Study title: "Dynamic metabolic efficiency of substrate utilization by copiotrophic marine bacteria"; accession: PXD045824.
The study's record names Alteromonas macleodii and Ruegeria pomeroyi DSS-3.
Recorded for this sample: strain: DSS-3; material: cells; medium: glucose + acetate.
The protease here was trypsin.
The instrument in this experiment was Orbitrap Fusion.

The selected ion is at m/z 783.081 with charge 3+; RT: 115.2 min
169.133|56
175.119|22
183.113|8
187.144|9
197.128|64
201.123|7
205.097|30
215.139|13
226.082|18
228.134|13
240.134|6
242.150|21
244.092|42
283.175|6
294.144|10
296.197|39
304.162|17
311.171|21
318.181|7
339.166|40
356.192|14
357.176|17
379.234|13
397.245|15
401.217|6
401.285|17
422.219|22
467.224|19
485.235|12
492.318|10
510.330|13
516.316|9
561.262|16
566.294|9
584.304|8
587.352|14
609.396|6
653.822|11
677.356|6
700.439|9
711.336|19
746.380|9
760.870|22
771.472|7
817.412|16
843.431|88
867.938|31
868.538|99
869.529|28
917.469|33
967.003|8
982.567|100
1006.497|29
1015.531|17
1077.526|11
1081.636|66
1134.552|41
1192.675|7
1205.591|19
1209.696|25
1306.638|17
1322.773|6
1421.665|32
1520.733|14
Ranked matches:
#1 FGLPVVTLVDTAGAYPGKGAEER (high)
Modified residues: none
Share of listed intensity explained: 43%
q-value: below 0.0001
Species: Ruegeria pomeroyi
Measured neutral mass: 2346.221 Da
Stretches of unproven order: F1-G2, G17-K18, G19-E21
Ion assignments:
169.133|56 [?]
175.119|22 [y1]
183.113|8 [?]
187.144|9 [?]
197.128|64 [?]
201.123|7 [?]
205.097|30 [b2]
215.139|13 [?]
226.082|18 [?]
228.134|13 [?]
240.134|6 [?]
242.150|21 [?]
244.092|42 [?]
283.175|6 [internal-PGK]
294.144|10 [?]
296.197|39 [internal-PVV]
304.162|17 [y2]
311.171|21 [?]
318.181|7 [b3]
339.166|40 [?]
356.192|14 [?]
357.176|17 [?]
379.234|13 [?]
397.245|15 [internal-PVVT]
401.217|6 [?]
401.285|17 [?]
422.219|22 [y8(2+)]
467.224|19 [?]
485.235|12 [?]
492.318|10 [?]
510.330|13 [internal-PVVTL]
516.316|9 [?]
561.262|16 [y5]
566.294|9 [?]
584.304|8 [?]
587.352|14 [?]
609.396|6 [internal-PVVTLV]
653.822|11 [y13(2+)]
677.356|6 [y20(3+)]
700.439|9 [?]
711.336|19 [y14(2+)]
746.380|9 [y7]
760.870|22 [y15(2+)]
771.472|7 [?]
817.412|16 [y16(2+)]
843.431|88 [y8]
867.938|31 [y17(2+)]
868.538|99 [?]
869.529|28 [?]
917.469|33 [y18(2+)]
967.003|8 [y19(2+)]
982.567|100 [?]
1006.497|29 [y9]
1015.531|17 [y20(2+)]
1077.526|11 [y10]
1081.636|66 [?]
1134.552|41 [y11]
1192.675|7 [?]
1205.591|19 [y12]
1209.696|25 [?]
1306.638|17 [y13]
1322.773|6 [?]
1421.665|32 [y14]
1520.733|14 [y15]
Probably co-isolated: ENLQVNPALADLLR (2+), giving 244.092 = b2 | 357.176 = b3 | 401.285 = y3 | 485.235 = b4 | 516.316 = y4 | 584.304 = b5 | 587.352 = y5 | 700.439 = y6 | 771.472 = y7 | 982.567 = y9 | 1081.636 = y10 | 1209.696 = y11 | 1322.773 = y12